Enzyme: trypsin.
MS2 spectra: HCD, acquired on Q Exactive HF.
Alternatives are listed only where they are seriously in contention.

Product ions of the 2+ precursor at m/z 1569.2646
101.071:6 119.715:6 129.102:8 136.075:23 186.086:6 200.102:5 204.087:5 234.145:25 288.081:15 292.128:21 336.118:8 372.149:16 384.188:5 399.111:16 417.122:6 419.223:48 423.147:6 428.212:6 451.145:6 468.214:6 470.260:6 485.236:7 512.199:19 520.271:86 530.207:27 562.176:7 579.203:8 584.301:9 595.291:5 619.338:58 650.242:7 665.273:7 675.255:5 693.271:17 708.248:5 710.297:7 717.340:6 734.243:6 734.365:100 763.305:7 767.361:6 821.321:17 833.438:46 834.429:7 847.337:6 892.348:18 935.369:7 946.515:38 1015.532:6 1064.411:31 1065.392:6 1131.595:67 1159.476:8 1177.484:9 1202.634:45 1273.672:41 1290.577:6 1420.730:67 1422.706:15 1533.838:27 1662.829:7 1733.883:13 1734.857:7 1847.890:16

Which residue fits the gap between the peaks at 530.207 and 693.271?
Subtraction gives 163.064, which matches the residue mass of tyrosine (Y) (163.063).

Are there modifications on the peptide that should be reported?
No, nothing to report.

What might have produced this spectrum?
LEDGDYQAGDLINAEIFAAGQLVDVTGQSK [99%]

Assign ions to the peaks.
101.071 immonium Q, 129.102 y1-H2O, 136.075 immonium Y, 186.086 int(NA), 200.102 int(QA), 234.145 y2, 288.081 int(DGD), 292.128 int(YQ), 336.118 int(GDY), 372.149 int(QAGD), 417.122 int(EDGD), 419.223 y4, 428.212 int(INAE), 451.145 int(DGDY), 512.199 b5-H2O, 520.271 y5, 530.207 b5, 619.338 y6, 665.273 a6, 675.255 b6-H2O, 693.271 b6, 717.340 y7-NH3, 734.365 y7, 821.321 b7, 833.438 y8, 946.515 y9, 1064.411 b10, 1131.595 y11, 1159.476 b11-H2O, 1177.484 b11, 1202.634 y12, 1273.672 y13, 1290.577 b12, 1420.730 y14, 1733.883 y17

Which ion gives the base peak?
The peak at m/z 734.365 is assigned to y7, which represents the last 7 residues (DVTGQSK), charge 1+.

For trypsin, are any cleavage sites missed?
No, none.

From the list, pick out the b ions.
b5, b6, b7, b10, b11 and b12.

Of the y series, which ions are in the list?
y2, y4, y5, y6, y7, y8, y9, y11, y12, y13, y14 and y17.